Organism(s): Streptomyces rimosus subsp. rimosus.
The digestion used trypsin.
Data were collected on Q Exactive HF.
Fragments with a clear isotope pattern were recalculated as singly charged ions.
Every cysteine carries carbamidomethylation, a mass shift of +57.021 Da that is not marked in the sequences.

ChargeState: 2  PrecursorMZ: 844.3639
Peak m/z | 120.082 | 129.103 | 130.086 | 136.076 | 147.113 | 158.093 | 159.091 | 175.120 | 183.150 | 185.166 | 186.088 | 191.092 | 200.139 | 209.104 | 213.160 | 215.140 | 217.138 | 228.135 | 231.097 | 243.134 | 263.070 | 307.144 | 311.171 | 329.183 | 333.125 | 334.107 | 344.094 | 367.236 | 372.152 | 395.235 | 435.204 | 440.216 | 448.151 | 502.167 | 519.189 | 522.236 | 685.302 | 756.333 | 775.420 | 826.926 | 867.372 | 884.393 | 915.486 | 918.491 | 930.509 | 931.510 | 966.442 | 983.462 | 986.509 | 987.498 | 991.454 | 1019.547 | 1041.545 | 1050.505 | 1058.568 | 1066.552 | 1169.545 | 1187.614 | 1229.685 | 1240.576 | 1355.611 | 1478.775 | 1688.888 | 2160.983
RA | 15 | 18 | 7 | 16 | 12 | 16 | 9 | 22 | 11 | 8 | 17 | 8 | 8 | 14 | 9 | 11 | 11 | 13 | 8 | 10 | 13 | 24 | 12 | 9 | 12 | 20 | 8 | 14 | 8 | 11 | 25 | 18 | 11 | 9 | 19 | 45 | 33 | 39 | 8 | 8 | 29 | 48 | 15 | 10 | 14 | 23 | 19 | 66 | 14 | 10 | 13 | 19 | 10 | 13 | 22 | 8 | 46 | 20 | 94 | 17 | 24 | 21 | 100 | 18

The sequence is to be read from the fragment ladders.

Precursor neutral mass is 1686.713 Da (m/z 844.3639, charge state 2+).

With water plus a proton (19.018) as the starting point, the y ladder from the C-terminus reads:
y1 147.113: +128.095 = K
y2 307.144: +160.031 = C(+57.02)
y? 435.204: +128.060 = tentatively Q, or A + G, order unknown
y? 522.236: +87.032 = S
y? 685.302: +163.066 = Y
y? 756.333: +71.031 = A
y? 884.393: +128.060 = Q
y? 983.462: +99.069 = V
y? 1169.545: +186.083 = W
y? 1240.576: +71.031 = A
y? 1355.611: +115.035 = D
MH+ - last y ion: 332.11 = an open gap

The b-ion series, read from the N-terminus, with a start of 1.007 (one proton):
b2 186.088: +185.081 = tentatively A + N, or G + Q, order unknown
b3 333.125: +147.037 = M(+15.99)
b4 448.151: +115.026 = D
b5 519.189: +71.038 = A

Together the steps give {185.081}M[Oxidation]DAWVQAYS{128.060}CK, with each open stretch written as its mass.

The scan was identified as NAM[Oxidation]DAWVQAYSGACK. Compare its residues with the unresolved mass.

- NA: calculated 185.080, observed 185.081
- GA: calculated 128.059, observed 128.060
The whole peptide comes to 1686.713 Da, against 1686.713 measured.

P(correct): 99%
Identified fragments: 983.462 = y_9; 884.393 = y_8; 1169.545 = y_10; 522.236 = y_5; 756.333 = y_7; 685.302 = y_6; 867.372 = y_8-NH3; 435.204 = y_4; 307.144 = y_2; 1355.611 = y_12; 334.107 = int AM[Oxidation]D; 519.189 = b_5; 966.442 = y_9-NH3; 129.103 = y_1-H2O; 1240.576 = y_11; 186.088 = b_2; 136.076 = imm(Y); 158.093 = a_2; 228.135 = int VQ; 263.070 = int M[Oxidation]D; 147.113 = y_1; 333.125 = b_3; 448.151 = b_4; 159.091 = imm(W); 502.167 = b_5-NH3; 200.139 = int VQ-CO; 130.086 = y_1-NH3